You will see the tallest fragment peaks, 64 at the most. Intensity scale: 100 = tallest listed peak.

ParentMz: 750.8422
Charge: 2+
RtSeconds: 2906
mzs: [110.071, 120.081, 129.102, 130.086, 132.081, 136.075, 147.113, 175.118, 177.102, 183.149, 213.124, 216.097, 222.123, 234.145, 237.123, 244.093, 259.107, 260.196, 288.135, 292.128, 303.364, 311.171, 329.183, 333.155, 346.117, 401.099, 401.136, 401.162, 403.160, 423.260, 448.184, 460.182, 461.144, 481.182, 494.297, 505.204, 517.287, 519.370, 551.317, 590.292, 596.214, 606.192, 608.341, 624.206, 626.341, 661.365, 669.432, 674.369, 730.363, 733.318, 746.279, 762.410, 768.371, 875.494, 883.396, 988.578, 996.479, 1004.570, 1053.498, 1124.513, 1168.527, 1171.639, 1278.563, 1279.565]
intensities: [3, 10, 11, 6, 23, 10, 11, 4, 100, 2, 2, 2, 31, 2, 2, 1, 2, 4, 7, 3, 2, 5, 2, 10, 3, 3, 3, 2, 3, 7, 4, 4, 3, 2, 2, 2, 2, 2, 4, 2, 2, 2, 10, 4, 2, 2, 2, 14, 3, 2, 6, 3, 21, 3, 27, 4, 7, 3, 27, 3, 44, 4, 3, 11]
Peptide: [+57.0215]-FQDGIDC[+57.0215]GGAYIK
Estimated confidence: 0.70
Precursor neutral mass: 1499.670 Da
Peak labels: 120.081 [imm(F)], 129.102 [y1-18], 130.086 [y1-17], 136.075 [imm(Y)], 147.113 [y1], 177.102 [a1], 216.097 [internal-QD-28], 244.093 [internal-QD], 260.196 [y2], 292.128 [internal-GAY], 333.155 [b2], 346.117 [internal-C[+57.0215]GGA], 423.260 [y3], 448.184 [b3], 494.297 [y4], 505.204 [b4], 551.317 [y5], 608.341 [y6], 733.318 [b6], 768.371 [y7], 883.396 [y8], 996.479 [y9], 1053.498 [y10], 1168.527 [y11], 1278.563 [y12-18], 1279.565 [y12-17]

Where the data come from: The sample analysed here came from Schistosoma mansoni. Conditions of this sample: material: esophageal fragment of adult worm; time: adult, 45 days after mouse infection. Protein cleavage by trypsin. Source instrument: Q Exactive HF.